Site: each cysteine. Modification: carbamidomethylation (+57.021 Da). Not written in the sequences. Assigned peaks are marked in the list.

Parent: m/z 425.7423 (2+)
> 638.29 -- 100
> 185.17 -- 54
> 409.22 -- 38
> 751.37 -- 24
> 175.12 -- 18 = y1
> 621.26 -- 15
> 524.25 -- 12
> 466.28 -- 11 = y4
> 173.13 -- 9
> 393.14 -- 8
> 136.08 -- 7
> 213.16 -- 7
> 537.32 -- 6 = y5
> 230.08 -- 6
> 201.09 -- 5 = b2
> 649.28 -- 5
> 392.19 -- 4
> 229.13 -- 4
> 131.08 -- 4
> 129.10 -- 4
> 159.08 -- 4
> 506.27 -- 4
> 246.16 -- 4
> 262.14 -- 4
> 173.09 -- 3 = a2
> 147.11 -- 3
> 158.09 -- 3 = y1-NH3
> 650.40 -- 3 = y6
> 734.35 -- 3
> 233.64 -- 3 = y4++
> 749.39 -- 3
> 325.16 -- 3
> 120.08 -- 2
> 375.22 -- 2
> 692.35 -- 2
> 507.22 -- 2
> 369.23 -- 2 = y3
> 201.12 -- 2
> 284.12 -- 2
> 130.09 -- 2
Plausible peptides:
* AEIAPPPR (probable, 90%)
PTMs: none; Precursor error: -0.9 ppm; Share of listed intensity explained: 14%; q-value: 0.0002; Protein: tRNA(Ile)-lysidine synthase (tilS, Q2RM96); Residues whose order the peaks leave open: A1-E2

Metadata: Derived from Moorella thermoacetica ATCC 39073. Sample conditions: strain: ATCC 39073. Cleavage enzyme: trypsin. Which instrument and fragmentation? Orbitrap Fusion Lumos and HCD.